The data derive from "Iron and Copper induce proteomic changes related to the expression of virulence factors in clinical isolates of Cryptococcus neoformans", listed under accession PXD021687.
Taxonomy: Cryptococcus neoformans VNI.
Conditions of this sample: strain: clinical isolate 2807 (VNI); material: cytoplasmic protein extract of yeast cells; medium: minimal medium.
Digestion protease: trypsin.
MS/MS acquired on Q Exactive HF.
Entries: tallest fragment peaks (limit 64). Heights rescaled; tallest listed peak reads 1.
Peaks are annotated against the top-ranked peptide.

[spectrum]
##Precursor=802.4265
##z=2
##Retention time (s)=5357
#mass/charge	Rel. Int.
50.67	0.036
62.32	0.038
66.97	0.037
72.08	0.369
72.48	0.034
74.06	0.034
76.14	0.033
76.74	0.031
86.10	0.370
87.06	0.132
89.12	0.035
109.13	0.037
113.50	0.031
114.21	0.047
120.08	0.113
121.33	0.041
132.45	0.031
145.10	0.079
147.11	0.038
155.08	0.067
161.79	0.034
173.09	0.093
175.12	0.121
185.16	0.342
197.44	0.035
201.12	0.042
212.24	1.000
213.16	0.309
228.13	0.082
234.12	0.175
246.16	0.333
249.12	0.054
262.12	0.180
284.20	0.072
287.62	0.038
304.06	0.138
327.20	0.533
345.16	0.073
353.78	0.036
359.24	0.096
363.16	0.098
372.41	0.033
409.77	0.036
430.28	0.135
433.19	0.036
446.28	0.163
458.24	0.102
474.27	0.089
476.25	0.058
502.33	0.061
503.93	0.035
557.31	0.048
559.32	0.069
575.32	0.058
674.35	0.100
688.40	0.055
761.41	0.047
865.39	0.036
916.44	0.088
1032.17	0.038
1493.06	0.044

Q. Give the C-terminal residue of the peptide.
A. That is arginine (R).

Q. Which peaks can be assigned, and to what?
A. 72.08 (V immonium); 74.06 (T immonium); 86.10 (L/I immonium); 87.06 (N immonium); 120.08 (F immonium); 175.12 (y1+); 185.16 (a2+); 213.16 (b2+); 228.13 (int(LN)); 234.12 (int(NF-CO)); 246.16 (y2+); 249.12 (int(FT)); 262.12 (int(NF)); 327.20 (b3+); 345.16 (int(NFT-H2O)); 359.24 (y3+); 363.16 (int(NFT)); 430.28 (y4+); 446.28 (a4+); 474.27 (b4+); 476.25 (int(LNFT)); 557.31 (b5-H2O+); 559.32 (y5+); 575.32 (b5+); 674.35 (y6+); 688.40 (b6+); 916.44 (y8+)

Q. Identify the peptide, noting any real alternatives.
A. VLNFTLNQDEAIAR (99%)

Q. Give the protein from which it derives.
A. Heat shock 70kDa protein 4 (CNAG_06208, J9W2T4), residues 362 to 375.

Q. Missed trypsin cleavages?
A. No missed cleavages.

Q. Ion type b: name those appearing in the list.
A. b2, b3, b4, b5 and b6.

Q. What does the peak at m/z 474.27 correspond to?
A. The peak at m/z 474.27 is assigned to b4+, which represents the first 4 residues (VLNF), charge 1+.